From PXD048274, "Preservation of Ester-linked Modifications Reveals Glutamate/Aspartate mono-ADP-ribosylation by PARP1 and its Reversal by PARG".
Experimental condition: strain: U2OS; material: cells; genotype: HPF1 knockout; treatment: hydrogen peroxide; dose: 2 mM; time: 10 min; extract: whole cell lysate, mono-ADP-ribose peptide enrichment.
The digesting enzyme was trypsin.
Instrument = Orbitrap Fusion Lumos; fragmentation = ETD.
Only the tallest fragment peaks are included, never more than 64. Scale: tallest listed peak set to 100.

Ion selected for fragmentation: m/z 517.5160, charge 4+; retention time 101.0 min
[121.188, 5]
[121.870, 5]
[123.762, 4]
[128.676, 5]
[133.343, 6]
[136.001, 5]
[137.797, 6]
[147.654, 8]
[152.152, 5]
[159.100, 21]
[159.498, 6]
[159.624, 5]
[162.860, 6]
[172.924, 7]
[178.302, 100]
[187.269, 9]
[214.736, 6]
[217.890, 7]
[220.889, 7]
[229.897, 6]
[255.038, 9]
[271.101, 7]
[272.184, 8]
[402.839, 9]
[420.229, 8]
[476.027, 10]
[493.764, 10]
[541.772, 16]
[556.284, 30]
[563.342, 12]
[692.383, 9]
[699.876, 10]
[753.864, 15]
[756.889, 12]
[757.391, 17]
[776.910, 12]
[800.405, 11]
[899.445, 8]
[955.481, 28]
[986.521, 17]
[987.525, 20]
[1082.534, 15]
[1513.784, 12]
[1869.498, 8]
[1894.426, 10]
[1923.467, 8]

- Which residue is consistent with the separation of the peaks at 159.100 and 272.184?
  Here the gap is 113.084, a match for leucine or isoleucine (L/I) with its residue mass of 113.084.

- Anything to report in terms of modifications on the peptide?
  No, there is none to report.

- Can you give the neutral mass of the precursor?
  First m/z − 1.00728, then × 4: 2066.035 Da.

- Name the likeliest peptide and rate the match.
    NIHSSDWPKFFEKYLR: 0.99

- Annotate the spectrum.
  159.100 (z1) | 272.184 (z2) | 420.229 (z6^2) | 493.764 (z7^2) | 541.772 (c9^2) | 556.284 (c5) | 563.342 (z4) | 692.383 (z5) | 756.889 (z11^2) | 757.391 (z11^2+i) | 800.405 (z12^2) | 955.481 (c15^2) | 986.521 (z7) | 987.525 (z7+H) | 1082.534 (c9) | 1513.784 (z11+H)

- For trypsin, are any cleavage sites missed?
  2; cleavage was missed after K9 and K13.

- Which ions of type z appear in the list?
  z1, z2, z4, z5, z6, z7, z11 and z12.

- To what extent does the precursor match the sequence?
  The error is -1.2 ppm relative to the theoretical m/z of 517.5166.

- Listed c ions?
  c5, c9 and c15.